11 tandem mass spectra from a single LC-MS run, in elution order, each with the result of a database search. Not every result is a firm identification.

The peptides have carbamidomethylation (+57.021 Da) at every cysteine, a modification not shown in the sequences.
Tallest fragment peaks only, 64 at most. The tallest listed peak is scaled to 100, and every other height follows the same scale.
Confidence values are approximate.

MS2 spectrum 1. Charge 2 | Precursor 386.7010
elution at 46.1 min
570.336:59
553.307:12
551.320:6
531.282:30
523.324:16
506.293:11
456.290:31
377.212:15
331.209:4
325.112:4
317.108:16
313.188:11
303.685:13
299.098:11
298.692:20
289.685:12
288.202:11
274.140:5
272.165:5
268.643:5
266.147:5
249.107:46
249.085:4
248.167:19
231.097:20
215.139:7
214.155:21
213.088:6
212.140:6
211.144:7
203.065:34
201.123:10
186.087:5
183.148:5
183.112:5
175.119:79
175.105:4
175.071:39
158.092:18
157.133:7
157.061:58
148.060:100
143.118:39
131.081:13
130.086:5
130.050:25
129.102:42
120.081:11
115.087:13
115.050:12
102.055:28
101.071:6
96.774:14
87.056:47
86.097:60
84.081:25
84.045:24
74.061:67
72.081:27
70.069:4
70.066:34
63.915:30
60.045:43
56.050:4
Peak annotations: 175.119: y1, 288.202: y2, 456.290: y4, 570.336: y5, 203.065: b2, 317.108: b3, 158.092: y1-NH3, 553.307: y5-NH3, 299.098: b3-H2O, 60.045: a1, 175.071: a2, 70.066: immonium P, 86.097: immonium L/I, 87.056: immonium N
Peptide candidates:
1) SDNAPIR: favoured, 80%
2) something else: outside chance, 20%

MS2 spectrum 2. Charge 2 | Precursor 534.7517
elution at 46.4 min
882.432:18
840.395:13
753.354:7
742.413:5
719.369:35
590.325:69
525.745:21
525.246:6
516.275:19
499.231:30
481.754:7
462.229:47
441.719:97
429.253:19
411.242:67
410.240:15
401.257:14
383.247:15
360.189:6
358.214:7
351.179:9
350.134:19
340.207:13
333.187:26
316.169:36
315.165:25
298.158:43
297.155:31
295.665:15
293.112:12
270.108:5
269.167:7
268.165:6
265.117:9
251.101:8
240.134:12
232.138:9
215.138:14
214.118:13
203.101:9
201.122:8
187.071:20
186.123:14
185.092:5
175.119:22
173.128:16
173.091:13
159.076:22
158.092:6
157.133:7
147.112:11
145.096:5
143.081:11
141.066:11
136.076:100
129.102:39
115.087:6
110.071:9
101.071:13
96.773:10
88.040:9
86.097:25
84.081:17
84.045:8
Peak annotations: 175.119: y1, 232.138: y2, 333.187: y3, 462.229: y4, 590.325: y5, 295.665: y5++, 719.369: y6, 360.189: y6++, 882.432: y7, 441.719: y7++, 499.231: y8++, 187.071: b2, 350.134: b3, 158.092: y1-NH3, 351.179: y6-H2O++, 159.076: a2, 525.745: p-H2O++, 265.117: internal-YE-CO, 293.112: internal-YE, 84.045: immonium E-H2O, 84.081: immonium K-NH3, 88.040: immonium D, 136.076: immonium Y
Peptide candidates:
1) ADYEKETGR: secure, 99%
Monoisotopic mass: 1067.4884 Da | Explained intensity: 50%

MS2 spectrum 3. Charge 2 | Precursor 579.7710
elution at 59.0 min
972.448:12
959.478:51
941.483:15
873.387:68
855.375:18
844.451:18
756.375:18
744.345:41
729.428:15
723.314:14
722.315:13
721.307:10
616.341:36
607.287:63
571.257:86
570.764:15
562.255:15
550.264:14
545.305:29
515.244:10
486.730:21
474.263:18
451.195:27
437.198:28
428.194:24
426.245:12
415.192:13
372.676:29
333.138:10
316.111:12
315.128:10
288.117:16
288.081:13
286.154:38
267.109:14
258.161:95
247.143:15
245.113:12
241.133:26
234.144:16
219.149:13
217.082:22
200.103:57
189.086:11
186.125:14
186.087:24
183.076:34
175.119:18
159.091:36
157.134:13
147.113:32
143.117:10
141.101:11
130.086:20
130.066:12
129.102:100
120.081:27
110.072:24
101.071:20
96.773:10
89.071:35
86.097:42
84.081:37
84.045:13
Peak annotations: 147.113: y1, 234.144: y2, 451.195: y4, 550.264: y5, 607.287: y6, 744.345: y7, 372.676: y7++, 873.387: y8, 437.198: y8++, 972.448: y9, 486.730: y9++, 286.154: b2, 415.192: b3, 129.102: y1-H2O, 130.086: y1-NH3, 855.375: y8-H2O, 428.194: y8-H2O++, 258.161: a2, 570.764: p-H2O++, 571.257: p-NH3++, 267.109: internal-EH, 84.045: immonium E-H2O, 84.081: immonium K-NH3, 110.072: immonium H, 159.091: immonium W
Peptide candidates:
1) WVEHGVGCSK: secure, 99%
Monoisotopic mass: 1157.5288 Da | Explained intensity: 54%

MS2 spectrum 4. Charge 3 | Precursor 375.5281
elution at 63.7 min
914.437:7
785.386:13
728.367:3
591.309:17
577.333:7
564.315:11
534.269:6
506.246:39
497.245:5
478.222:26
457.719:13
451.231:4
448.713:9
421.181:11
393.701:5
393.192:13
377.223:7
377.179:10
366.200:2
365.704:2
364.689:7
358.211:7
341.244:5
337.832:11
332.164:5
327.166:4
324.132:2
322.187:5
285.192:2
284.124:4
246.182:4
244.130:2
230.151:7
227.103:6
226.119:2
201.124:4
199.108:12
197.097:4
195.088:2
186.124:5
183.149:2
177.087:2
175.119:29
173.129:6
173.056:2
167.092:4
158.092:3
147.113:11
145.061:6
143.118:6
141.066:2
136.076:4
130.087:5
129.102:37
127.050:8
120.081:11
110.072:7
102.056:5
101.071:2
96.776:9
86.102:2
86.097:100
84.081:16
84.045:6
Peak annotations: 175.119: y1, 377.179: y3, 478.222: y4, 591.309: y5, 728.367: y6, 364.689: y6++, 785.386: y7, 393.192: y7++, 914.437: y8, 457.719: y8++, 506.246: y9++, 337.832: y9+++, 534.269: b5, 158.092: y1-NH3, 448.713: y8-H2O++, 497.245: y9-H2O++, 365.704: b7-H2O++, 183.149: a2, 167.092: internal-GH-CO, 195.088: internal-GH, 199.108: internal-PE-CO, 227.103: internal-PE, 284.124: internal-PEG, 324.132: internal-EGH, 421.181: internal-PEGH, 84.045: immonium E-H2O, 86.097: immonium L/I, 102.056: immonium E, 110.072: immonium H
Peptide candidates:
1) LPEGHLTSDR: secure, 99%
Monoisotopic mass: 1123.5622 Da | Explained intensity: 63%

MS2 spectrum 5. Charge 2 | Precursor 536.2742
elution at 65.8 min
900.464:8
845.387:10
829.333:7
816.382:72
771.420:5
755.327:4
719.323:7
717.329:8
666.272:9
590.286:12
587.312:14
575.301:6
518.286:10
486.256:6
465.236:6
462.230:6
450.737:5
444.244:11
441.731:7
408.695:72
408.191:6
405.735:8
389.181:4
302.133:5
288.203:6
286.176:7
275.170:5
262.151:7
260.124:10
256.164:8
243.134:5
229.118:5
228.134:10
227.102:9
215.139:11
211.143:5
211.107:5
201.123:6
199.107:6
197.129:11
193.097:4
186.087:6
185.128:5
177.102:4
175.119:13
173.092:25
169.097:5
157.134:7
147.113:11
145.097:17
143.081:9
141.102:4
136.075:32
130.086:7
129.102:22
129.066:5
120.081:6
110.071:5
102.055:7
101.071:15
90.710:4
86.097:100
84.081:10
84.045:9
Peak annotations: 175.119: y1, 262.151: y2, 462.230: y4, 590.286: y5, 719.323: y6, 816.382: y7, 408.695: y7++, 465.236: y8++, 143.081: b2, 256.164: b3, 157.134: internal-AI-CO, 185.128: internal-AI, 199.107: internal-PE-CO, 211.143: internal-IP, 227.102: internal-PE, 84.045: immonium E-H2O, 86.097: immonium L/I, 101.071: immonium Q, 102.055: immonium E
Peptide candidates:
1) AAIPEQAESR: secure, 99%
Monoisotopic mass: 1070.5356 Da | Explained intensity: 50%

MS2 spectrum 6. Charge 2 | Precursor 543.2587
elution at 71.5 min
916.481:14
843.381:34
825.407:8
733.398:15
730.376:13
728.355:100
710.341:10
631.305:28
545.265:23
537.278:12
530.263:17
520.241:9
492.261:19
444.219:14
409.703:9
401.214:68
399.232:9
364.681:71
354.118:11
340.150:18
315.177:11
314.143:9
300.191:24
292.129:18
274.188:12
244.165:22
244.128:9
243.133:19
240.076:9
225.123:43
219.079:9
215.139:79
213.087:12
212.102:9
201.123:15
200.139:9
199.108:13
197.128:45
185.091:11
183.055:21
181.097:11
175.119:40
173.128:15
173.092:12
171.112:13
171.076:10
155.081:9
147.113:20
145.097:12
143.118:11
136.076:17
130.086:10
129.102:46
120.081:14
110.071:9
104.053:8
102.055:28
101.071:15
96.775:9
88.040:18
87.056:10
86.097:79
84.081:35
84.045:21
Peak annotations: 175.119: y1, 401.214: y3, 530.263: y4, 631.305: y5, 728.355: y6, 364.681: y6++, 843.381: y7, 243.133: b2, 710.341: y6-H2O, 225.123: b2-H2O, 340.150: b3-H2O, 102.055: a1, 215.139: a2, 171.112: internal-PT-CO, 181.097: internal-PT-H2O, 185.091: internal-DP-CO, 199.108: internal-PT, 213.087: internal-DP, 84.045: immonium E-H2O, 86.097: immonium L/I, 88.040: immonium D
Peptide candidates:
1) ELDPTEPER: secure, 99%
Monoisotopic mass: 1084.5037 Da | Explained intensity: 53%

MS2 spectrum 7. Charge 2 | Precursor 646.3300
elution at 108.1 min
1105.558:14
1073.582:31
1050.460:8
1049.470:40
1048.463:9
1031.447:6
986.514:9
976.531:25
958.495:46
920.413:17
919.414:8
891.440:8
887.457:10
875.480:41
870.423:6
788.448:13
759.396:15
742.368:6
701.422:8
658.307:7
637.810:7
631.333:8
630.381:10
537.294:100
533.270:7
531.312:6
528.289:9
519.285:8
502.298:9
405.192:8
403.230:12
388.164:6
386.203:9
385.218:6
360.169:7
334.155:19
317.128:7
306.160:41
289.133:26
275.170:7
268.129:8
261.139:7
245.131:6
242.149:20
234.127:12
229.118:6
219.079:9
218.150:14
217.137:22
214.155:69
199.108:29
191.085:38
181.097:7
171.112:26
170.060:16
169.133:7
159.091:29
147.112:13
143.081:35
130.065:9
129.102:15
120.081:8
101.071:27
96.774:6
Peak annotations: 147.112: y1, 218.150: y2, 531.312: y5, 630.381: y6, 701.422: y7, 788.448: y8, 875.480: y9, 976.531: y10, 1073.582: y11, 537.294: y11++, 219.079: b2, 129.102: y1-H2O, 528.289: y11-H2O++, 191.085: a2
Peptide candidates:
1) SMPTSSAVDVVAK: secure, 99%
Monoisotopic mass: 1290.6490 Da | Explained intensity: 31%

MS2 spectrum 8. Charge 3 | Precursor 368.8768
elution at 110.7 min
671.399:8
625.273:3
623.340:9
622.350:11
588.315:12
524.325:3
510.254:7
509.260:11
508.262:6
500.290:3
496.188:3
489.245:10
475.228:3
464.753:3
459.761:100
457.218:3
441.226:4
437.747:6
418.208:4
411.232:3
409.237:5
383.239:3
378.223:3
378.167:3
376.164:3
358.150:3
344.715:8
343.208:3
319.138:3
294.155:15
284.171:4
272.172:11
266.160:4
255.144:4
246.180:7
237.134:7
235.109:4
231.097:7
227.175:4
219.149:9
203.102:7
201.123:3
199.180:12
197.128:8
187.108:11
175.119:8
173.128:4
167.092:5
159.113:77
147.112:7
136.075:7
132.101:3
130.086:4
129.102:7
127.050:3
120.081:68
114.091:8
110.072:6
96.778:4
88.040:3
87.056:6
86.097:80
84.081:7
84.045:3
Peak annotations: 175.119: y1, 272.172: y2, 344.715: y5++, 409.237: y6++, 459.761: y7++, 187.108: b2, 255.144: y2-NH3, 524.325: y4-NH3, 671.399: y5-NH3, 500.290: y8-H2O++, 159.113: a2, 173.128: internal-VT-CO, 201.123: internal-VT, 203.102: internal-TE-CO, 231.097: internal-TE, 378.167: internal-TEF, 84.045: immonium E-H2O, 86.097: immonium L/I, 120.081: immonium F
Peptide candidates:
1) SVTEFLRPR: secure, 98%
Monoisotopic mass: 1103.6087 Da | Explained intensity: 61%

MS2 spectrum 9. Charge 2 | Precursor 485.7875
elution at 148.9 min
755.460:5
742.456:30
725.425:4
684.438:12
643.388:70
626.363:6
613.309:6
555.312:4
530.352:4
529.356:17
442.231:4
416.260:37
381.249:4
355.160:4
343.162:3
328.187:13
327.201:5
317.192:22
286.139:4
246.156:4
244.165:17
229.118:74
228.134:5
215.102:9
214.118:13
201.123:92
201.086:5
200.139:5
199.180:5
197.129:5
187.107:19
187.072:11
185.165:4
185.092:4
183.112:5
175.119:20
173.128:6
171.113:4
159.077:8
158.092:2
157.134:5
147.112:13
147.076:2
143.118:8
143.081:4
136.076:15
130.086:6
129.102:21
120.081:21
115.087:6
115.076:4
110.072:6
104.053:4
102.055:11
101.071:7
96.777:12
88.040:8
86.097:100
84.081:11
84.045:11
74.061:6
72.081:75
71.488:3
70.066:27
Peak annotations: 175.119: y1, 246.156: y2, 317.192: y3, 416.260: y4, 529.356: y5, 343.162: b3, 442.231: b4, 555.312: b5, 725.425: b7, 158.092: y1-NH3, 101.071: a1, 72.081: immonium V, 84.045: immonium Q-NH3, 86.097: immonium L/I, 88.040: immonium D
Peptide candidates:
1) QDVVIVAAR: probable, 95%
Monoisotopic mass: 969.5607 Da | Explained intensity: 33%

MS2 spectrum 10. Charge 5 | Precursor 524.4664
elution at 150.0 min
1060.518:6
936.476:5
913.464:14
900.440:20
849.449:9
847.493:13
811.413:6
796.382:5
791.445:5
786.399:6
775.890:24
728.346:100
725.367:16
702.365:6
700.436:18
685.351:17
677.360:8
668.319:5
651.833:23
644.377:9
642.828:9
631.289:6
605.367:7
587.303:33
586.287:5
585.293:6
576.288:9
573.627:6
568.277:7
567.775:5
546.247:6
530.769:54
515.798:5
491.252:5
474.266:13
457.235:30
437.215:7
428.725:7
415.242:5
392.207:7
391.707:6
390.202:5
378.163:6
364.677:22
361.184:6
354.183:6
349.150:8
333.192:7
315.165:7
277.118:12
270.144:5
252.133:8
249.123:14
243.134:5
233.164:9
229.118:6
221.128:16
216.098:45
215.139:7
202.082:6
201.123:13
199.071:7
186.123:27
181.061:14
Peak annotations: 437.215: y3, 631.289: y5, 728.346: y6, 364.677: y6++, 428.725: y7++, 913.464: y8, 457.235: y8++, 530.769: y9++, 354.183: y9+++, 651.833: y11++, 725.367: y12++, 775.890: y13++, 811.413: y14++, 573.627: y15+++, 216.098: b2, 315.165: b3, 786.399: b7, 900.440: b8, 585.293: b11++, 642.828: y11-H2O++, 199.071: b2-NH3, 576.288: b11-H2O++, 186.123: internal-GK, 201.123: internal-VE-CO, 215.139: internal-EL-CO, 221.128: internal-TF-CO, 229.118: internal-VE, 243.134: internal-EL, 249.123: internal-TF, 252.133: internal-PAT-H2O, 270.144: internal-PAT, 277.118: internal-FE, 333.192: internal-FGK, 378.163: internal-TFE, 390.202: internal-FEL, 491.252: internal-TFEL
Peptide candidates:
1) SQVEKVDNPATFELFGKPGHFDR: secure, 99%
Monoisotopic mass: 2617.2925 Da | Explained intensity: 70%

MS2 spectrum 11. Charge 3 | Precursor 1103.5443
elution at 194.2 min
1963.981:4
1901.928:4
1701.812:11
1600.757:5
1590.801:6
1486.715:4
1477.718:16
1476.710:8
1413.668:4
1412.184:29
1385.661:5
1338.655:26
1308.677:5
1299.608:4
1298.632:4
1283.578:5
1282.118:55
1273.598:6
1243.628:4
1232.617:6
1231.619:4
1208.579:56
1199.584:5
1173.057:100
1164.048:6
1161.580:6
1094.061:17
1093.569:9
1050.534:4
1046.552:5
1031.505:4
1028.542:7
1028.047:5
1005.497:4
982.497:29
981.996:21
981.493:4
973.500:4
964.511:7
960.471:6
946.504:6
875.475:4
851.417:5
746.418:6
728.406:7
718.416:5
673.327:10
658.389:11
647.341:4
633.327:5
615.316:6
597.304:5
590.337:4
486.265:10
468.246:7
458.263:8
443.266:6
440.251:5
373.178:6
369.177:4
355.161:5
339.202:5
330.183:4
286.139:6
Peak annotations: 658.389: y6, 1046.552: y10, 1161.580: y11, 1298.632: y12, 1385.661: y13, 1486.715: y14, 1600.757: y15, 1701.812: y16, 851.417: y16++, 1901.928: y18, 1173.057: y22++, 1208.579: y23++, 1282.118: y24++, 1338.655: y25++, 1412.184: y26++, 286.139: b3, 373.178: b4, 486.265: b5, 633.327: b6, 746.418: b7, 964.511: b9, 443.266: y4-NH3, 1028.542: y10-H2O, 1164.048: y22-H2O++, 1199.584: y23-H2O++, 1273.598: y24-NH3++, 355.161: b4-H2O, 468.246: b5-H2O, 615.316: b6-H2O, 728.406: b7-H2O, 875.475: b8-H2O, 946.504: b9-H2O, 458.263: a5, 718.416: a7
Peptide candidates:
1) VGESIFLFAPSCVTVTNTSHDEASTPTVVSR: secure, 99%
Monoisotopic mass: 3307.6031 Da | Explained intensity: 68%

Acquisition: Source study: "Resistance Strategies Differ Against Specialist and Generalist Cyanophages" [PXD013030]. Experimental condition: organism: Synechococcus; treatment: cyanophage infection. Protein cleavage by trypsin. These are HCD spectra acquired on Q Exactive.